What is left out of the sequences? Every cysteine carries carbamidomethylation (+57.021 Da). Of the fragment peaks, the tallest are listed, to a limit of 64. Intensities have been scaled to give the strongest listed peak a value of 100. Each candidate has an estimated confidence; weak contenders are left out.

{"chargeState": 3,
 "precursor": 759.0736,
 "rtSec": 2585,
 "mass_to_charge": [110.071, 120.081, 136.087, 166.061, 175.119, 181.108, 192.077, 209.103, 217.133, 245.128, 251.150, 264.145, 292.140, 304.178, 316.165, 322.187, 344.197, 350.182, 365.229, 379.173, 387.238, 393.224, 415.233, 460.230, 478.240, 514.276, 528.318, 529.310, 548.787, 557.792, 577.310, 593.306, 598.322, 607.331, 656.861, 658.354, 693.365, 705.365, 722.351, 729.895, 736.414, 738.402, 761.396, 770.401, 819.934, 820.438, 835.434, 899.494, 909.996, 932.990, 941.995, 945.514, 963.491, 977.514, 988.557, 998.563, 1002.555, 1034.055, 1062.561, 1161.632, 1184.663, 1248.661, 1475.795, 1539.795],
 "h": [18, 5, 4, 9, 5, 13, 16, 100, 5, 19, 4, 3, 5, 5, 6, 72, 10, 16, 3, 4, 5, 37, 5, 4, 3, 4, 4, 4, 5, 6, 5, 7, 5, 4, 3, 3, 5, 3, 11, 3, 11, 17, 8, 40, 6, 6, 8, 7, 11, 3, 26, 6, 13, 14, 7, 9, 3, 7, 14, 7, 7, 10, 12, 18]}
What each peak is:
- imm(H), 110.071
- imm(F), 120.081
- y1, 175.119
- a2, 181.108
- b2, 209.103
- internal-PF-CO, 217.133
- internal-PF, 245.128
- internal-HL, 251.150
- internal-PGH, 292.140
- b3-H2O, 304.178
- internal-APF, 316.165
- b3, 322.187
- internal-PFV, 344.197
- a4, 365.229
- internal-PGHS, 379.173
- b4, 393.224
- internal-APFV, 415.233
- internal-PGHSV, 478.240
- b10(2+), 514.276
- y5-CH4SO, 529.310
- b11-H2O(2+), 548.787
- b11(2+), 557.792
- internal-PGHSVV, 577.310
- y5, 593.306
- b12-H2O(2+), 598.322
- b12(2+), 607.331
- b13(2+), 656.861
- y6-CH4SO, 658.354
- y12(2+), 693.365
- y6, 722.351
- b7, 736.414
- y14-CH4SO(2+), 738.402
- y14-H2O(2+), 761.396
- y14(2+), 770.401
- y15(2+), 819.934
- y15(2+) iso1, 820.438
- y7, 835.434
- y8-CH4SO, 899.494
- y17-CH4SO(2+), 909.996
- y17-H2O(2+), 932.990
- y17(2+), 941.995
- y18-CH4SO(2+), 945.514
- y8, 963.491
- y18(2+), 977.514
- y9-CH4SO, 998.563
- y19(2+), 1034.055
- y9, 1062.561
- y10, 1161.632
- y11-CH4SO, 1184.663
- y11, 1248.661
- y14-CH4SO, 1475.795
- y14, 1539.795
Proposed sequence: AHLAPFVPGHSVVQIEGM(+15.99)LTR
Confidence: 99%
Could also be: n/a
Formula: C102H163N29O28S
Stretches of unproven order: A1-H2, P5-F6, P8-G9, G17-T20

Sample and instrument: The digesting enzyme was trypsin. The fragmentation method was HCD, and the measurements were made on Orbitrap Exploris 480.